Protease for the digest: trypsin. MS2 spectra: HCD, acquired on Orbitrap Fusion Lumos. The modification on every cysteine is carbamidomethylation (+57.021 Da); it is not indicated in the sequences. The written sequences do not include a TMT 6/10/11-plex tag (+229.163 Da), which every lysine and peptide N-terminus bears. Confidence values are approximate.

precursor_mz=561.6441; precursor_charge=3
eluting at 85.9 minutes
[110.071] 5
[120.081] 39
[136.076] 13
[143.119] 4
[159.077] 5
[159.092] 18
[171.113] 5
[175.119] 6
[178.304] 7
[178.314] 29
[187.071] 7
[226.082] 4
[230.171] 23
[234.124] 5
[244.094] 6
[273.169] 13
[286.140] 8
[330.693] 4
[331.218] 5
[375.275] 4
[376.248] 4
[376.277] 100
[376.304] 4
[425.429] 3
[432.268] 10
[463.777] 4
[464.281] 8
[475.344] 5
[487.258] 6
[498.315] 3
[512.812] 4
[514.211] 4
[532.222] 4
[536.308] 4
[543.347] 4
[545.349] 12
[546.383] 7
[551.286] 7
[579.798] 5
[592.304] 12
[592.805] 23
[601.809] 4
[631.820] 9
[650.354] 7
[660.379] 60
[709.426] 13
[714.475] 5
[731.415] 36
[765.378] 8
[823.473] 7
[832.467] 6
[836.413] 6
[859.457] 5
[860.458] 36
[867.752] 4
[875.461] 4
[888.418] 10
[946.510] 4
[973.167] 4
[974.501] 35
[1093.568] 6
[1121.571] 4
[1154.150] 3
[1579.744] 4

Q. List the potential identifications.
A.
1. TTIDAENFWK, secure, 99%

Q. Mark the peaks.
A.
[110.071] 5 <none>
[120.081] 39 <imm(F)>
[136.076] 13 <none>
[143.119] 4 <none>
[159.077] 5 <int(DA-CO)>
[159.092] 18 <imm(W)>
[171.113] 5 <none>
[175.119] 6 <none>
[178.304] 7 <none>
[178.314] 29 <none>
[187.071] 7 <int(DA)>
[226.082] 4 <int(EN-H2O)>
[230.171] 23 <intact tag>
[234.124] 5 <none>
[244.094] 6 <int(EN)>
[273.169] 13 <y_2-NH3++>
[286.140] 8 <none>
[330.693] 4 <none>
[331.218] 5 <b_1>
[375.275] 4 <none>
[376.248] 4 <none>
[376.277] 100 <y_1>
[376.304] 4 <none>
[425.429] 3 <none>
[432.268] 10 <b_2>
[463.777] 4 <none>
[464.281] 8 <none>
[475.344] 5 <none>
[487.258] 6 <none>
[498.315] 3 <none>
[512.812] 4 <none>
[514.211] 4 <none>
[532.222] 4 <none>
[536.308] 4 <none>
[543.347] 4 <none>
[545.349] 12 <b_3>
[546.383] 7 <none>
[551.286] 7 <none>
[579.798] 5 <none>
[592.304] 12 <none>
[592.805] 23 <none>
[601.809] 4 <none>
[631.820] 9 <none>
[650.354] 7 <none>
[660.379] 60 <b_4>
[709.426] 13 <y_3>
[714.475] 5 <none>
[731.415] 36 <b_5>
[765.378] 8 <none>
[823.473] 7 <y_4>
[832.467] 6 <a_6>
[836.413] 6 <none>
[859.457] 5 <none>
[860.458] 36 <b_6>
[867.752] 4 <none>
[875.461] 4 <none>
[888.418] 10 <none>
[946.510] 4 <a_7>
[973.167] 4 <none>
[974.501] 35 <b_7>
[1093.568] 6 <a_8>
[1121.571] 4 <b_8>
[1154.150] 3 <none>
[1579.744] 4 <none>